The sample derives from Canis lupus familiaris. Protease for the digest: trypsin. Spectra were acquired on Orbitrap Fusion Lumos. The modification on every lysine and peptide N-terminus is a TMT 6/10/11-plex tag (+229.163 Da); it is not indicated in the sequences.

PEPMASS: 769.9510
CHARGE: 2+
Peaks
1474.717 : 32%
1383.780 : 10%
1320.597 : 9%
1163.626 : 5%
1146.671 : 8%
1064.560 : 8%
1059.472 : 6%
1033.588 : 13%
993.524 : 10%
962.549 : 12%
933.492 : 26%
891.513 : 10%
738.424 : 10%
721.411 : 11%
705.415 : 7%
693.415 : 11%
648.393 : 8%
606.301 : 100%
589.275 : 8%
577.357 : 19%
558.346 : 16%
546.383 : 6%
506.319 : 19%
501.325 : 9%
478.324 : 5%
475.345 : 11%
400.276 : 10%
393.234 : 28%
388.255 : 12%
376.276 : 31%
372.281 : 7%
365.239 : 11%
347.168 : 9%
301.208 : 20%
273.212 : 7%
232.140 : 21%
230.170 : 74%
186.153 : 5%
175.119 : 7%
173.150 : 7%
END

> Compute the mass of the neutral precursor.
1537.887 Da; that is (m/z − 1.00728) times 2.

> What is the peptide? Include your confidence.
YLAAGSSNAVK
Confidence: 0.99

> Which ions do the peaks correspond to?
376.28 -> y1+; 475.35 -> y2+; 546.38 -> y3+; 891.51 -> y7+; 962.55 -> y8+; 1033.59 -> y9+; 1146.67 -> y10+; 393.23 -> b1+; 506.32 -> b2+; 577.36 -> b3+; 648.39 -> b4+; 705.42 -> b5+; 993.52 -> b8+; 1064.56 -> b9+; 1163.63 -> b10+; 365.24 -> a1+; 478.32 -> a2+; 230.17 -> whole tag

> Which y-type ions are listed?
y1, y2, y3, y7, y8, y9 and y10.

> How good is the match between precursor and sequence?
Against the calculated m/z of 769.9508, the error is +0.3 ppm.

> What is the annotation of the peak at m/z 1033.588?
The peak at m/z 1033.588 is assigned to y9+, which represents the last 9 residues (AAGSSNAVK), charge 1+.